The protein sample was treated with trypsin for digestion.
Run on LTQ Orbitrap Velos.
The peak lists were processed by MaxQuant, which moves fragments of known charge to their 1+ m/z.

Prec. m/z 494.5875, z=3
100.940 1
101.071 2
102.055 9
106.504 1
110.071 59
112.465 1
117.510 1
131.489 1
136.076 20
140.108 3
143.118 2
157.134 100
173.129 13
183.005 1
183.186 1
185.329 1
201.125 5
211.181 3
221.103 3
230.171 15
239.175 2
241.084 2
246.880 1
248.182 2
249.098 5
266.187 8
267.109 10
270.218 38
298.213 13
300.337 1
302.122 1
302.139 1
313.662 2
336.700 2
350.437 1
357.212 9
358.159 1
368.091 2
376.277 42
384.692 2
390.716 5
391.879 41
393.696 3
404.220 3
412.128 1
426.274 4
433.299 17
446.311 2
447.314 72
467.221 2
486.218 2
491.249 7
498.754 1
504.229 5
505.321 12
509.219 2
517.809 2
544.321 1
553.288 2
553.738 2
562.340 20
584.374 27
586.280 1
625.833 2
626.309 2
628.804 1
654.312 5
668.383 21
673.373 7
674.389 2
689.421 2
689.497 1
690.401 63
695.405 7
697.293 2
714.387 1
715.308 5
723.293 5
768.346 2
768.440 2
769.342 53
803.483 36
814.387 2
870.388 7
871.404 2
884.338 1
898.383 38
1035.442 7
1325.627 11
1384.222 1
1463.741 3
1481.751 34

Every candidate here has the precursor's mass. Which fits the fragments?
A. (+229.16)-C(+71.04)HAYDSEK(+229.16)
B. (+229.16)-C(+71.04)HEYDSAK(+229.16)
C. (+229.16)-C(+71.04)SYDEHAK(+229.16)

Answer: C ((+229.16)-C(+71.04)SYDEHAK(+229.16)).

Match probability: 99%
Peak identities: 102.055 (immonium E); 110.071 (immonium H); 136.076 (immonium Y); 230.171 (intact tag); 357.212 (y4++); 376.277 (y1); 404.220 (b1); 447.314 (y2); 491.249 (b2); 509.219 (b6-H2O++); 584.374 (y3); 654.312 (b3); 695.405 (y4-H2O); 769.342 (b4); 870.388 (a5); 898.383 (b5); 1035.442 (b6); 1481.751 (precursor)